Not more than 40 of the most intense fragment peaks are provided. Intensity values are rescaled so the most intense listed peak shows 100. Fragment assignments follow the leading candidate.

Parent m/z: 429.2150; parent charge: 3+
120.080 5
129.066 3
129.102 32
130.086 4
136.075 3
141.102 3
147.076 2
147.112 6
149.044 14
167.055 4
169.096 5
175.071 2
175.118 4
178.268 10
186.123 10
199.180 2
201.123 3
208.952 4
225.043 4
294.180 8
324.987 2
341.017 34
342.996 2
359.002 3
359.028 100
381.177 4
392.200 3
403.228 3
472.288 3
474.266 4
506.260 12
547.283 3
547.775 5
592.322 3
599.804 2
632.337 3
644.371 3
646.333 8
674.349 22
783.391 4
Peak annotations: y1 = 175.12, y4 = 472.29, y5 = 646.33, y6 = 783.39, y6 2+ = 392.20, y10 2+ = 599.80, b2 = 175.07, y9-H2O 2+ = 547.28, y9-NH3 2+ = 547.78, a2 = 147.08
Likeliest peptide: SSQSLHC[+71.0371]LSPR, uncertain, 40%; another sequence or form, uncertain, 60%
Observed mass: 1284.623 Da

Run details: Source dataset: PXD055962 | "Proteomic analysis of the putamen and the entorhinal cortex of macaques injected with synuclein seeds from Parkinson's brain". Conditions of this sample: organism: Papio (baboon). Peptides were produced with trypsin as the protease. MS2 spectra: HCD, acquired on Orbitrap Fusion Lumos.